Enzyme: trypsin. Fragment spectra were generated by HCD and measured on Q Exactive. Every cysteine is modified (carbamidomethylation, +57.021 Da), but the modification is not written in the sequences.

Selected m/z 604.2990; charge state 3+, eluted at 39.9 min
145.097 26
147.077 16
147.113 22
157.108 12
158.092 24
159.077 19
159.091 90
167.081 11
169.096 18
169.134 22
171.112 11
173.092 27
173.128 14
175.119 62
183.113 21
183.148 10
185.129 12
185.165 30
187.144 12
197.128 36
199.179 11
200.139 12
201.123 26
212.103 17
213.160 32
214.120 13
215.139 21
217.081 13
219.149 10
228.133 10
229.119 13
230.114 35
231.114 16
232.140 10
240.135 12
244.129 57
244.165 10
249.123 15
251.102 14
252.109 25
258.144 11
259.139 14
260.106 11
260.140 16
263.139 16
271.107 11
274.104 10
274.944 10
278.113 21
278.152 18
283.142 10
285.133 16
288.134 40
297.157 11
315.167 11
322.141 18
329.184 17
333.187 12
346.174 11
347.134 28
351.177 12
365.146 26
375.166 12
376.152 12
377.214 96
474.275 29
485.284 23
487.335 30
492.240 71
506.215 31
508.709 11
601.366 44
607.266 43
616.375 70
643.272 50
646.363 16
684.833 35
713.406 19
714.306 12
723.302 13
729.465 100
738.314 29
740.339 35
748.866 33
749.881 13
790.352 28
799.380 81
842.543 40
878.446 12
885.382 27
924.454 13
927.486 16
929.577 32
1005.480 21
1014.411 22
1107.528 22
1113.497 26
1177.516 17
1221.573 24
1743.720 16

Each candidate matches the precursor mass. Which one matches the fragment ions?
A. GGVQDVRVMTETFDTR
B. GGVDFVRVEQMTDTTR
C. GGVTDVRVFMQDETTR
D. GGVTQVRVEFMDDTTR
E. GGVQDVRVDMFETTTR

Candidate D.

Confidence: near certain
Interpreted peaks: 377.214 y3+, 799.380 y13++, 492.240 y4+, 175.119 y1+, 607.266 y5+, 684.833 y11++, 740.339 y12-NH3++, 748.866 y12++, 738.314 y6+, 885.382 y7+, 1113.497 y9+, 158.092 y1-NH3+, 485.284 internal TQVR, 1014.411 y8+, 329.184 internal VTQ, 259.139 y2-NH3+, 214.120 b3+, 157.108 y1-H2O+, 240.135 internal GVT-H2O, 297.157 b4-H2O+, 315.167 b4+, 258.144 internal GVT